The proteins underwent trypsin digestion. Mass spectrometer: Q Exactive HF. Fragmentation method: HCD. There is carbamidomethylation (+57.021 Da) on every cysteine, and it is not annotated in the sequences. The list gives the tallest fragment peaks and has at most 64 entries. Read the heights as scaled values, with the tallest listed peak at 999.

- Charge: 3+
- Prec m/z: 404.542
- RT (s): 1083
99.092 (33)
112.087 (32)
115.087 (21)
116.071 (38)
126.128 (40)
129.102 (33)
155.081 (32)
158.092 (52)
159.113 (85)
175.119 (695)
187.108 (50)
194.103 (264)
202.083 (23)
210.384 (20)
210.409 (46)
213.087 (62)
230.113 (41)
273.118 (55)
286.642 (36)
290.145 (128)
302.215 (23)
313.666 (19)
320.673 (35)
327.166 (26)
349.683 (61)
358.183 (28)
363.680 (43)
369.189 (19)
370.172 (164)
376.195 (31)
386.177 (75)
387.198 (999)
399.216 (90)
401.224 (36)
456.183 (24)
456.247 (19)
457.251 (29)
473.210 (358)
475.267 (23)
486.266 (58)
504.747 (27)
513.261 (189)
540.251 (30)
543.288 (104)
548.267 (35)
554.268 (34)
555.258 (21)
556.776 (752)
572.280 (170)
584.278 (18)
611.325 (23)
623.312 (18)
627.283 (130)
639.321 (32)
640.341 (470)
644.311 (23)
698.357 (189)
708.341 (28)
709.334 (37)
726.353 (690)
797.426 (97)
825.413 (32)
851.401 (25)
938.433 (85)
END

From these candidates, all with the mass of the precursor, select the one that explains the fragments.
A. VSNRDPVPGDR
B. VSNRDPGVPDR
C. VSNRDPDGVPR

VSNRDPGVPDR, candidate B.

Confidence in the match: 0.99
Fragment matches: 387.20 is y3 | 556.78 is y10(2+) | 175.12 is y1 | 726.35 is b7 | 640.34 is y6 | 473.21 is int(SNRD) | 194.10 is y3(2+) | 513.26 is y9(2+) | 698.36 is a7 | 572.28 is b5 | 370.17 is y3-17 | 290.15 is y2 | 543.29 is y5 | 797.43 is a8 | 159.11 is a2 | 386.18 is int(NRD) | 213.09 is int(DP) | 486.27 is y4 | 273.12 is y2-17 | 158.09 is y1-17 | 187.11 is b2 | 363.68 is b7(2+) | 286.64 is b5(2+) | 320.67 is y6(2+) | 548.27 is y10-17(2+) | 554.27 is b5-18 | 155.08 is int(PG) | 112.09 is immonium R-17 | 825.41 is b8 | 457.25 is b4 | 708.34 is b7-18 | 358.18 is int(SNR) | 504.75 is y9-17(2+) | 202.08 is int(SN) | 369.19 is y3-18 | 623.31 is y6-17